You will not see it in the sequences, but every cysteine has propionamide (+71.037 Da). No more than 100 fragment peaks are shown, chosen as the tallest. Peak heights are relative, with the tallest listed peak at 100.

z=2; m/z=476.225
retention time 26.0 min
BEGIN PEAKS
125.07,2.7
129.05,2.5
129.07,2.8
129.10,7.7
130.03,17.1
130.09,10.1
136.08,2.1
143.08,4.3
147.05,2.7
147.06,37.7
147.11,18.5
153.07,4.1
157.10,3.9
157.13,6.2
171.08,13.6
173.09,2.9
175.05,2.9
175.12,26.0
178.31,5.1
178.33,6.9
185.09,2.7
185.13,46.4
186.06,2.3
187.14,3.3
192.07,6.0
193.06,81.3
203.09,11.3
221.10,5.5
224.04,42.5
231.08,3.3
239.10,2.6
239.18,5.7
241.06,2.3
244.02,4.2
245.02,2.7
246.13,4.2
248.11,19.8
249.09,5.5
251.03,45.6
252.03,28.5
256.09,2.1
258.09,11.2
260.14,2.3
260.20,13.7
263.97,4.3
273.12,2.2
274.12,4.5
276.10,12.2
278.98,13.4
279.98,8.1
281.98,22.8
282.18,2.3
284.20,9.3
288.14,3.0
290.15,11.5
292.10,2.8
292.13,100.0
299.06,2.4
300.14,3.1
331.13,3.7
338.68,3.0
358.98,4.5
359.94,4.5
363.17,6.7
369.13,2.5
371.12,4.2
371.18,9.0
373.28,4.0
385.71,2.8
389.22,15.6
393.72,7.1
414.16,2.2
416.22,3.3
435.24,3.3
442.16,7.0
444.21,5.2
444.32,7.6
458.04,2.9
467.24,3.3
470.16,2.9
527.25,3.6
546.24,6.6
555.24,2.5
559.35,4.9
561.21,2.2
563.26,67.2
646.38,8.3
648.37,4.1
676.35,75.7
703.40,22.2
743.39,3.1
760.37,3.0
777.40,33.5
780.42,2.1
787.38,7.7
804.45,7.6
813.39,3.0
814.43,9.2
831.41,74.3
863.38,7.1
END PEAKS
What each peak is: y1 = 175.12, y2 = 290.15, y3 = 389.22, y4 = 563.26, y5 = 676.35, y5 2+ = 338.68, y6 = 777.40, b2 = 276.10, y2-NH3 = 273.12, y4-NH3 = 546.24, y6-NH3 = 760.37, b2-H2O = 258.09, b3-H2O = 371.18, a1 = 147.06, a2 = 248.11
Possible sequences: {"CTLCVDR": 0.99}
Modified residues: only the fixed ones; Chemical formula: C37H66N12O13S2; Calculated monoisotopic mass: 950.4314 Da; Matched intensity: 28%; Bonds covered: 6 of 6; Measured neutral mass: 950.435 Da; Order not fixed by the main ion series: none

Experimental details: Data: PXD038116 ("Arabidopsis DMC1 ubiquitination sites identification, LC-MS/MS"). Sample conditions: organism: Arabidopsis thaliana; material: recombinant DMC1 protein purified from Escherichia coli; treatment: in vitro ubiquitination assay. The protein sample was treated with trypsin for digestion. The measurements were made on Orbitrap Fusion Lumos.